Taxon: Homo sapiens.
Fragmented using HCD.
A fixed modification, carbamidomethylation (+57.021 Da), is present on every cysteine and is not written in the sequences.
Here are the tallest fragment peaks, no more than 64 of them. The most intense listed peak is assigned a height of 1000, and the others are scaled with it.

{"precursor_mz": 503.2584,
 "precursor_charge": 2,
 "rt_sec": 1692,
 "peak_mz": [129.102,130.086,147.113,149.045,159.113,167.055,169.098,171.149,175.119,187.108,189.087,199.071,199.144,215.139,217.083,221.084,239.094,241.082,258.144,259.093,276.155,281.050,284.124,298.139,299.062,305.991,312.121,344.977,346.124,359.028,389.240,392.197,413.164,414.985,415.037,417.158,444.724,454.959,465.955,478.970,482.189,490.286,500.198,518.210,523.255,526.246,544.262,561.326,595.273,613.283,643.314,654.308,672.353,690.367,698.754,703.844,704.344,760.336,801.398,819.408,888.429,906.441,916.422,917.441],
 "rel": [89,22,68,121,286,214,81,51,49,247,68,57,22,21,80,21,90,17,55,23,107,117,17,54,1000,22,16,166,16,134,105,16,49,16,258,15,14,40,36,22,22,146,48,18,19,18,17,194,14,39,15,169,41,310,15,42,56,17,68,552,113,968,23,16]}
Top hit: VSEEATIEK (confidence 99%)
Elemental formula: C42H72N10O18
Mass error: -0.4 ppm
Share of listed intensity explained: 56%
Cleavages seen: 8 of 8
Ions assigned:
- 129.10: y1-H2O+
- 130.09: y1-NH3+
- 147.11: y1+
- 159.11: a2+
- 169.10: b2-H2O+
- 187.11: b2+
- 189.09: internal SE-CO
- 199.07: internal SE-H2O
- 215.14: internal TI
- 217.08: internal SE
- 241.08: internal EE-H2O
- 258.14: y2-H2O+
- 259.09: internal EE
- 276.16: y2+
- 298.14: b3-H2O+
- 346.12: internal SEE
- 389.24: y3+
- 444.72: y8-H2O++
- 490.29: y4+
- 561.33: y5+
- 672.35: y6-H2O+
- 690.37: y6+
- 801.40: y7-H2O+
- 819.41: y7+
- 888.43: y8-H2O+
- 906.44: y8+